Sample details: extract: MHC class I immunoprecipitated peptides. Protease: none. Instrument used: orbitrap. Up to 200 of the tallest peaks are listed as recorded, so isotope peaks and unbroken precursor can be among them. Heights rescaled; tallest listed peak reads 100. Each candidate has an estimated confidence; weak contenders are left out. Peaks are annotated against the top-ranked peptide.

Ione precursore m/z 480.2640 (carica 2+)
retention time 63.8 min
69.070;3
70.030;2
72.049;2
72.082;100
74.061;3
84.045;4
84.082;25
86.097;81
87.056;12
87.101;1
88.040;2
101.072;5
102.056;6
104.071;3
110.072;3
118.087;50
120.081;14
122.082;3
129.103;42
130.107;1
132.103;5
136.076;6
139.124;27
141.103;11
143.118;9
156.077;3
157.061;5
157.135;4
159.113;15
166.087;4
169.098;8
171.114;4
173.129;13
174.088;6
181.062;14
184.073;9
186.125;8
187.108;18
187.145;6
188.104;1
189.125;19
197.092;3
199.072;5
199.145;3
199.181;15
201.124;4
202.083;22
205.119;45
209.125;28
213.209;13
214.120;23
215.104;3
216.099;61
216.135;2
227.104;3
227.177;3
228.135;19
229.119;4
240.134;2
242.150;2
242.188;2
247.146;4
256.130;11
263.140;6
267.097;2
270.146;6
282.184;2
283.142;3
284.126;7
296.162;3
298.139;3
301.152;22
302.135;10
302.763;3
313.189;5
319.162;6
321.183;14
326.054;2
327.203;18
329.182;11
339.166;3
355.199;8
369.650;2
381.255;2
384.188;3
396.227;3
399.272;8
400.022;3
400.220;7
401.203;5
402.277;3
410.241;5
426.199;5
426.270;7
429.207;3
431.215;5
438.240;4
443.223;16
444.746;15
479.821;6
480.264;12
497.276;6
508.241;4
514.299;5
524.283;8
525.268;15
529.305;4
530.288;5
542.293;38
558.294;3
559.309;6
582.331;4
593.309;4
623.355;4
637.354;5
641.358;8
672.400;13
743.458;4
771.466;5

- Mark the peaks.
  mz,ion
118.087,y1 +V
205.119,y2 +S
319.162,y3 +N
216.099,b2 +SQ
329.182,b3 +L
443.223,b4 +N
542.293,b5 +V
641.358,b6 +V
187.108,y2-H2O
301.152,y3-H2O
302.135,y3-NH3
400.220,y4-H2O
401.203,y4-NH3
199.072,b2-NH3
426.199,b4-NH3
524.283,b5-H2O
525.268,b5-NH3
623.355,b6-H2O
188.104,a2
514.299,a5
480.264,precursor^2
174.088,int(NS-CO)
184.073,int(NS-H2O)
186.125,int(NV-CO)
199.145,int(VV)
202.083,int(NS)
214.120,int(NV)
228.135,int(LN)
242.150,int(QL)
313.189,int(NVV)
327.203,int(LNV)
426.270,int(LNVV)
72.082,imm. V
84.045,imm. Q-NH3
86.097,imm. L/I
87.056,imm. N
101.072,imm. Q
87.101,imm. L/I iso1

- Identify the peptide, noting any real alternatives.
  - SQLNVVNSV	99%

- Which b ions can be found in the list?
  b2, b3, b4, b5 and b6.

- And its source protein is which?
  Retinoic acid receptor RXR-gamma (RXRG, P48443), residues 98 to 106.